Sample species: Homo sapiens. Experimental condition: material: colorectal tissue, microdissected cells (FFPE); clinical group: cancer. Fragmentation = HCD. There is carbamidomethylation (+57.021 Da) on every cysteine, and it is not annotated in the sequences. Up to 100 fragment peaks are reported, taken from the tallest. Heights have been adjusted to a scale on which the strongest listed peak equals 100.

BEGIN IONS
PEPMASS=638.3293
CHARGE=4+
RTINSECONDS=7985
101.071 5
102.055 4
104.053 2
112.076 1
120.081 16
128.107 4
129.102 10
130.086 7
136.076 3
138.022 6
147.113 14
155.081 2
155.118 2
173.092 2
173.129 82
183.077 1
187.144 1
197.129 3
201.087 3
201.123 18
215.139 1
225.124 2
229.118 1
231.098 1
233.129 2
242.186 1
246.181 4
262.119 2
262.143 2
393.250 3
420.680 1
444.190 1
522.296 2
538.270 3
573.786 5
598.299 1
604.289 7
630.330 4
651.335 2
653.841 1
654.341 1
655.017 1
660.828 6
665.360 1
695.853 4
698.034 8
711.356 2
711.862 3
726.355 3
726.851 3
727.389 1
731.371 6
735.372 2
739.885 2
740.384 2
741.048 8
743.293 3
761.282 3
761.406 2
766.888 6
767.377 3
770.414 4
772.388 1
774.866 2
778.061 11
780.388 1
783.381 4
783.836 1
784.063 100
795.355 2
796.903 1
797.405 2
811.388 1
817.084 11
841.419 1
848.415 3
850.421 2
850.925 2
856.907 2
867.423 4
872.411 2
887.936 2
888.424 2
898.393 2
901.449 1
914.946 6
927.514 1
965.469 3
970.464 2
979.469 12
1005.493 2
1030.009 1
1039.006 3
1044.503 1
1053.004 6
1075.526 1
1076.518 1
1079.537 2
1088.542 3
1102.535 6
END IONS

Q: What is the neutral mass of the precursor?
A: 2549.288 Da. Working: subtract the proton mass 1.00728 from the m/z, then multiply by 4.

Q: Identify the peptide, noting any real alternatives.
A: TVEEERTLNPRLTLSCEEFVK
Estimated probability: 99%

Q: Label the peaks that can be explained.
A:
E immonium 102.055
F immonium 120.081
y1-H2O 129.102
y1-NH3 130.086
y1 147.113
a2 173.129
internal TL-CO 187.144
y3++ 197.129
b2 201.123
internal TL 215.139
internal VE 229.118
y2 246.181
y3 393.250
y4 522.296
y5 651.335
b11-H2O++ 654.341
y16+++ 655.017
y17+++ 698.034
y12-NH3++ 731.371
y12++ 739.885
y12++ 13C 740.384
y18+++ 741.048
b13-H2O++ 761.406
b13++ 770.414
y19+++ 784.063
y13++ 796.903
y13++ 13C 797.405
y20+++ 817.084
y7 898.393

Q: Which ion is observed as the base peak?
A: The signal at m/z 784.063 is annotated y19+++: the last 19 residues (EEERTLNPRLTLSCEEFVK), charge 3+.

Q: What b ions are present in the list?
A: b2 and b13.